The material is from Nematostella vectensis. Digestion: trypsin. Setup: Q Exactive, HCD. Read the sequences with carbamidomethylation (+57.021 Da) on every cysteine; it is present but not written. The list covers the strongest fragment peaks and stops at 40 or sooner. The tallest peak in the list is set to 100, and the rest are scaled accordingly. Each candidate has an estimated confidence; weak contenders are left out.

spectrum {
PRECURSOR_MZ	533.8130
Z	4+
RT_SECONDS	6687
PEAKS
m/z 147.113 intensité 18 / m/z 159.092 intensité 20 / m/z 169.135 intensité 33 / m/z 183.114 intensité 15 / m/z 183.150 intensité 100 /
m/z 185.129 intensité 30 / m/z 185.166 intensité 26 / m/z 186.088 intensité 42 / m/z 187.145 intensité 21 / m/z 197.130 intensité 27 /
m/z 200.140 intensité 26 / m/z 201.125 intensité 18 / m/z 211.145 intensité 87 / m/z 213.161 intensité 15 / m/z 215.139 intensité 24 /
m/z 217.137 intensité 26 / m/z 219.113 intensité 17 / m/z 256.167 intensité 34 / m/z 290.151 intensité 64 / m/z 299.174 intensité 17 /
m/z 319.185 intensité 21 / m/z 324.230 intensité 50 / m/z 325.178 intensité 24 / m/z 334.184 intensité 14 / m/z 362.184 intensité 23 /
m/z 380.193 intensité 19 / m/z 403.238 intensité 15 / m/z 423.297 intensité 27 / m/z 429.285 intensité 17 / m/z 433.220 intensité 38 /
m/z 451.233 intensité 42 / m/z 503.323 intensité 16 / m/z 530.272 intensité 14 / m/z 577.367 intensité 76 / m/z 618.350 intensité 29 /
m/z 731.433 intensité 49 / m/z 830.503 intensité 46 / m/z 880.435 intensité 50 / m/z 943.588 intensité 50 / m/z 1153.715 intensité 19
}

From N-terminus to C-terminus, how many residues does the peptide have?
Number of residues: 19.

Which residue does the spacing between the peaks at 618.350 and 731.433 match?
Gap of 113.083 observed, consistent with residue mass 113.084 for leucine or isoleucine (L/I).

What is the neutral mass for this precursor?
With 1.00728 as the proton mass, (m/z − 1.00728) × 4 = 2131.223 Da.

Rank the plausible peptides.
ELHAPFGQVPLLVIDDKIK
Probability correct: 99%

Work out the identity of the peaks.
y1 (147.11) | a2 (215.14) | internal PLL (324.23) | b3-H2O (362.18) | b3 (380.19) | internal VPLL (423.30) | b4-H2O (433.22) | b4 (451.23) | y4 (503.32) | b5-H2O (530.27) | y10++ (577.37) | y5 (618.35) | y6 (731.43) | y7 (830.50) | b8 (880.44) | y8 (943.59) | y10 (1153.72)

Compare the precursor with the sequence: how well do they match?
Calculation gives m/z 533.8083, hence an error of +8.8 ppm.

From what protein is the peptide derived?
Glutathione transferase (NEMVEDRAFT_v1g162659, A7RTW9), residues 45 to 63.